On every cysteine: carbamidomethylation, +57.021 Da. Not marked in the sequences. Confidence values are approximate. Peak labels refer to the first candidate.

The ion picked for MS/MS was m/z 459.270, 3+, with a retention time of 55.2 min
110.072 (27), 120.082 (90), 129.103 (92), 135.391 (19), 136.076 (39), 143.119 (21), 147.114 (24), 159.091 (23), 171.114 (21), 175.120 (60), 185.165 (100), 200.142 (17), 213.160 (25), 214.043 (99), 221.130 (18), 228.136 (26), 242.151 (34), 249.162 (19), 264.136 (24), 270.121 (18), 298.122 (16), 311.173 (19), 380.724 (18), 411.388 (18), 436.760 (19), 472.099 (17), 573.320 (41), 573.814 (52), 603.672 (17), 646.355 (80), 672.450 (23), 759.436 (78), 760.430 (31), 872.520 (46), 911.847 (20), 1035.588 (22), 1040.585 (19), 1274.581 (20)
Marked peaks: y1 +R = 175.12, y5 = 646.36, y6 +I = 759.44, y7 +L = 872.52, y7²⁺ = 436.76, y8 +Y = 1035.59, b2 +VL = 213.16, y9-H2O²⁺ = 573.32, y9-NH3²⁺ = 573.81, a2 = 185.17, internal-LQ = 242.15, Y immonium = 136.08
Top hit: VLQYLIDEVKR (0.99)
Chemical formula: C63H106N16O18; Theoretical neutral mass: 1374.7871 Da; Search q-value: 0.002; Source protein: Uncharacterized protein si:dkey-250d21.1 (si:dkey-250d21.1, A0A8M1RR96); Protein's organism: Danio rerio

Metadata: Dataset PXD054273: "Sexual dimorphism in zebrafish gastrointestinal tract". The sample was prepared from Danio rerio. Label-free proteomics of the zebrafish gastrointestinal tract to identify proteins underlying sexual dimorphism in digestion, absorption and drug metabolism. The enzyme used for digestion was trypsin. For these measurements the instrument was Q Exactive HF and fragmentation was done by HCD.